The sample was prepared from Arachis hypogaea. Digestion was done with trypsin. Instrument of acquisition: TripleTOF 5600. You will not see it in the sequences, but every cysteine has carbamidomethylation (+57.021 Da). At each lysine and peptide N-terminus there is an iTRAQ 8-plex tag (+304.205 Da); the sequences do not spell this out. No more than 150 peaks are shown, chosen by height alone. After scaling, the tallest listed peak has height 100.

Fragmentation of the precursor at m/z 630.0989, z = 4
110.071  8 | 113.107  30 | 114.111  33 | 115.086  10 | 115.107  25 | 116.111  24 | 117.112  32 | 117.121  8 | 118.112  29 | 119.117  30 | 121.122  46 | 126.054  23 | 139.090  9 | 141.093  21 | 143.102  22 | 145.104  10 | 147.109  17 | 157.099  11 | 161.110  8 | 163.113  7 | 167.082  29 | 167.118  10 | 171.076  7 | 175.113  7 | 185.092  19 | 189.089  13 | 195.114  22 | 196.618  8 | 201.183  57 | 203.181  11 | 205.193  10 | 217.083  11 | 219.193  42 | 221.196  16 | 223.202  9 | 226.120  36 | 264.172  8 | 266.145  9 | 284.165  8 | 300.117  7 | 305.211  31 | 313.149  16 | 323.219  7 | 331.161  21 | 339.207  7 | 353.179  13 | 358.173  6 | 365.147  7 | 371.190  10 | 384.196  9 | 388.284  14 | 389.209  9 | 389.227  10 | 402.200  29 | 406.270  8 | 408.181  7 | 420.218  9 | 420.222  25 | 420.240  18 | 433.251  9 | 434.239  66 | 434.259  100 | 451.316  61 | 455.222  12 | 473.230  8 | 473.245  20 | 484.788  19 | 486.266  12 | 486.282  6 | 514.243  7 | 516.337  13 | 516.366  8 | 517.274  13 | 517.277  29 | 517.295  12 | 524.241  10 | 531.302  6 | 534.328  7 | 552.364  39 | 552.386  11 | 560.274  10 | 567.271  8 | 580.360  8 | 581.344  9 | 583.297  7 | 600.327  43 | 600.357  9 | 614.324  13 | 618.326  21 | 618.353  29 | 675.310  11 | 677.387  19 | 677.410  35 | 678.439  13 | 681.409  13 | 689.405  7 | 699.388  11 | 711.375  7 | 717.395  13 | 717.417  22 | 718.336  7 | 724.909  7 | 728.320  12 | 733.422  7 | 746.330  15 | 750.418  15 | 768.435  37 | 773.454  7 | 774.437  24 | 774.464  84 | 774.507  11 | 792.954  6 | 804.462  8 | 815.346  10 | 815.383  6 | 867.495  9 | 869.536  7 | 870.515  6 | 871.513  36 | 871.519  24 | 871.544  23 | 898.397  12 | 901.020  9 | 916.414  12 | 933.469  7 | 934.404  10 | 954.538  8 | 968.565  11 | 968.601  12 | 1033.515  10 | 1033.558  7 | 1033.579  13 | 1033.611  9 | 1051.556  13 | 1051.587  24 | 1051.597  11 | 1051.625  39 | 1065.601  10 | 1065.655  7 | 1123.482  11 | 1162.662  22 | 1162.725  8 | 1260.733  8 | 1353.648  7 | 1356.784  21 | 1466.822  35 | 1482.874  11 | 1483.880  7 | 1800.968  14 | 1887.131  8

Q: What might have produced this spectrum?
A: {"EPSVSETKPSVSETK": 0.99}

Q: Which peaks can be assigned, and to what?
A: tag reporter = 113.107 | tag reporter = 114.111 | tag reporter = 115.107 | tag reporter = 116.111 | tag reporter = 117.112 | tag reporter = 117.121 | tag reporter = 118.112 | tag reporter = 119.117 | tag reporter = 121.122 | cleaved tag = 305.211 | internal-PSVS = 371.190 | b1 = 434.259 | y1 = 451.316 | y7-H2O(2+) = 517.295 | b2 = 531.302 | y2 = 552.364 | b3-H2O = 600.327 | y3 = 681.409 | b4-H2O = 699.388 | b4 = 717.417 | b8-H2O(2+) = 724.909 | y4-H2O = 750.418 | y4 = 768.435 | y5 = 867.495 | y11(2+) = 901.020 | b6 = 933.469 | y6 = 954.538 | y7-H2O = 1033.579 | y7 = 1051.597 | b8 = 1466.822

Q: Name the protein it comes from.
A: Uncharacterized protein (Ahy_B03g062802, A0A444ZVR5), residues 286 to 300.

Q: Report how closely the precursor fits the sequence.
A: That is an error of -17.3 ppm, since the calculated m/z is 630.1098.